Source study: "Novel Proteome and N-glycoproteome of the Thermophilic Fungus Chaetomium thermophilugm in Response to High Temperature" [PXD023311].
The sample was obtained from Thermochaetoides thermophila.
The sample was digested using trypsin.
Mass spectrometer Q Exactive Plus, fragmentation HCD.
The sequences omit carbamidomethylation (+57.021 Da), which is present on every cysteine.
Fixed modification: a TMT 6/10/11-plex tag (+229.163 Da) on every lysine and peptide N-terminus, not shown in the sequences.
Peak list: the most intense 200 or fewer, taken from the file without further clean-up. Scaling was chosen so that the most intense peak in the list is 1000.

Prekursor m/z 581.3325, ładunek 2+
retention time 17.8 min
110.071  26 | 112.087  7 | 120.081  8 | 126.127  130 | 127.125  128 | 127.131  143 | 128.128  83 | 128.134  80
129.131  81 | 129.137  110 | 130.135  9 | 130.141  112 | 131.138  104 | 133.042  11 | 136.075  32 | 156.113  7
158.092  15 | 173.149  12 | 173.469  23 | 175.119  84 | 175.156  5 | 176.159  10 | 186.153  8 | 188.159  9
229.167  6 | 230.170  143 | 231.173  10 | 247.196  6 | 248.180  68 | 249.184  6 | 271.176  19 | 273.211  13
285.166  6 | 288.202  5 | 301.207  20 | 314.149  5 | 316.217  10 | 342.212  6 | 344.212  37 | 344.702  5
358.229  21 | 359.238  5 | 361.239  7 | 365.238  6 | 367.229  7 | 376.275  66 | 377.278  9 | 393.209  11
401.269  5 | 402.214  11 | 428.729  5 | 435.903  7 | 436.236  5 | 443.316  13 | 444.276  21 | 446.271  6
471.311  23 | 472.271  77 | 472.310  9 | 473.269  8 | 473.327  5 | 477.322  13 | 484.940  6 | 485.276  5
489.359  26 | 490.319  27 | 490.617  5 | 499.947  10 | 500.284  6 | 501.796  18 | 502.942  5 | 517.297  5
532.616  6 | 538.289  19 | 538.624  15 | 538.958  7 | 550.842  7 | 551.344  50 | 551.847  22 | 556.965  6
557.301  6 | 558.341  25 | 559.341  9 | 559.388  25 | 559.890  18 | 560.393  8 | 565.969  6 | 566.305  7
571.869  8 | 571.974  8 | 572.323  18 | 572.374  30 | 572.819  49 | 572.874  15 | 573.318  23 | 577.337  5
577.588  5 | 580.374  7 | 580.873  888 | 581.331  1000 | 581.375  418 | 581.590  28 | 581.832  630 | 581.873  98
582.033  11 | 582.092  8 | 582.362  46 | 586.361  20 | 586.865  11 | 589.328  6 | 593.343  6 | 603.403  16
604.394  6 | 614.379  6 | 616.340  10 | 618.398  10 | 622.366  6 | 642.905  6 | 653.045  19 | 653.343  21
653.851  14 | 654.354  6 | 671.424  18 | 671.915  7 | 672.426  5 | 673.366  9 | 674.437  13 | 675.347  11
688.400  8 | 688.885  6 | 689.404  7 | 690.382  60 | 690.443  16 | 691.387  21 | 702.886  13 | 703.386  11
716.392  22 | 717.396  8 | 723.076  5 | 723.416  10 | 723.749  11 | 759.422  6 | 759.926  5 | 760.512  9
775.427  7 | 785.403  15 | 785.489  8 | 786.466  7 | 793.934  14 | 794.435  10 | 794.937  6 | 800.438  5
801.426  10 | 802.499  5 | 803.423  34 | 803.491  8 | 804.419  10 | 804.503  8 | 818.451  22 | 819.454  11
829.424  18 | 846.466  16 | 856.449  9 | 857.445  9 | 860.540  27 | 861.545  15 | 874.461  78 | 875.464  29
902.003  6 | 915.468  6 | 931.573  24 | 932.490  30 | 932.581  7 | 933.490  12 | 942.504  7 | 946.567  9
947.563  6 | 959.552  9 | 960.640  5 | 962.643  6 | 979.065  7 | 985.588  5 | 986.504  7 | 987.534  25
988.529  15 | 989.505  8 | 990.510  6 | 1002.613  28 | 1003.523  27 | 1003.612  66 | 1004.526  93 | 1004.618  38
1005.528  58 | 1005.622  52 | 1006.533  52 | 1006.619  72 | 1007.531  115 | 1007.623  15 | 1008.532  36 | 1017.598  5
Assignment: NQPFSALR (99%)
Modifications: only the fixed ones
Calculated mass: 1160.6505 Da
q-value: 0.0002
Source protein: GYF domain-containing protein (CTHT_0064880, G0SG34)
Protein positions: 307-314
Species: Chaetomium thermophilum
Neutral mass: 1160.650 Da
Stretches of unproven order: none
Annotation: 581.331: p^2; 581.832: p^2 isotope; 230.170: intact tag; 127.131: reporter; 126.127: reporter; 127.125: reporter; 130.141: reporter; 129.137: reporter; 131.138: reporter; 175.119: y1; 128.128: reporter; 129.131: reporter; 128.134: reporter; 874.461: b6; 472.271: b2; 572.819: p-17^2; 344.212: b1; 803.423: b5; 875.464: b6 isotope; 573.318: p-17^2 isotope; 818.451: y7; 716.392: b4; 444.276: a2; 271.176: y2-17; 572.323: p-18^2; 846.466: a6; 158.092: y1-17; 819.454: y7 isotope; 804.419: b5 isotope; 801.426: y7-17; 231.173: intact tag isotope; 316.217: a1; 856.449: b6-18; 673.366: y6-17; 857.445: b6-18 isotope; 130.135: reporter; 688.400: a4; 120.081: F immonium; 717.396: b4 isotope; 775.427: a5; 689.404: a4 isotope; 112.087: R-17 immonium; 342.212: y3-17; 446.271: y4; 593.343: y5; 800.438: y7-18; 359.238: y3; 288.202: y2
Probably co-isolated: AGISLNK/2 at m/z 580.87, with 358.229: b2; 376.275: y1; 471.311: b3; 490.319: y2; 558.341: b4; 603.403: y3; 671.424: b5; 860.540: y6